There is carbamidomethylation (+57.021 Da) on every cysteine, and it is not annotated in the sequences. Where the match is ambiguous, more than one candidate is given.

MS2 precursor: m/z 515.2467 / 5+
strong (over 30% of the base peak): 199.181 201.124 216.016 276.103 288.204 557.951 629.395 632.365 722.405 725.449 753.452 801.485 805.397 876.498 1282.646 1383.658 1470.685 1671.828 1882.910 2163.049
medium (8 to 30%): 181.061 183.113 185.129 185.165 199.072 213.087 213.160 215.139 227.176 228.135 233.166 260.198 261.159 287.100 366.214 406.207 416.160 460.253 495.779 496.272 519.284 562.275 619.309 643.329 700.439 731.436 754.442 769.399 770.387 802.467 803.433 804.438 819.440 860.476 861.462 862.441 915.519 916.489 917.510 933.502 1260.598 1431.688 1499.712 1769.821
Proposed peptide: EDFQAVLNHSPDHEEAHDQLLK [toss-up, 60%]
Measured neutral mass: 2571.197 Da
Assigned peaks: y2 (260.198) | y12 (1431.688) | y15 (1769.821) | y16 (1882.910) | y19-18 (2163.049)

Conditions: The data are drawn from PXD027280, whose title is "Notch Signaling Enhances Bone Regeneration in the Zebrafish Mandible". The sample under study is from Danio rerio. The sample: material: regenerating mandible tissue. Proteolysis: trypsin. What were the spectra measured on? Q Exactive HF. The peak lists were processed by MaxQuant, which moves fragments of known charge to their 1+ m/z.